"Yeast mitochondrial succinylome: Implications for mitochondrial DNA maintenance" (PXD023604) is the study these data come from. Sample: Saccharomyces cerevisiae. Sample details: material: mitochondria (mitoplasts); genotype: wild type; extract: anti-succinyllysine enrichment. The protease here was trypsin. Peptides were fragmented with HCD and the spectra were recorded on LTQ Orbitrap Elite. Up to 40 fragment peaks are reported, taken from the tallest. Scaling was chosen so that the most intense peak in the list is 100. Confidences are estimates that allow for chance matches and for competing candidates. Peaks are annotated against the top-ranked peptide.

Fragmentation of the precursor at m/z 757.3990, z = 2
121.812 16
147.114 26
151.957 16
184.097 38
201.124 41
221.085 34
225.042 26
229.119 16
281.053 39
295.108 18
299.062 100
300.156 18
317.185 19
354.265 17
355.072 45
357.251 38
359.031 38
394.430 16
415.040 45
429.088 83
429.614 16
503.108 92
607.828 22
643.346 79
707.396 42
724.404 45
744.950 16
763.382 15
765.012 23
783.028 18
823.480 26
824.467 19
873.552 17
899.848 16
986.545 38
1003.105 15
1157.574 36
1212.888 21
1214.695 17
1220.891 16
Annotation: y1 +K 147.114; y3 +PL 357.251; y6 +HET 724.404; y7 +V 823.480; y8 +Y 986.545; y9^2+ +K[Succinyl] 607.828; y10^2+ +A 643.346; b2 +DI 229.119; b3 +A 300.156; a2 201.124
Proposed sequence: DIAK[Succinyl]YVHETPLK
Probability: 99%
Modified residues: succinylation on K4; Molecular formula: C69H108N16O22; Error: +0.7 ppm; Intensity explained: 27%; Cleavages seen: 7 of 11; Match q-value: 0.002; Protein: Probable 2-methylcitrate dehydratase (PDH1, Q12428); Protein positions: 43-54; Precursor neutral mass: 1512.783 Da; Order taken from the database: D1-I2, H7-T9, P10-L11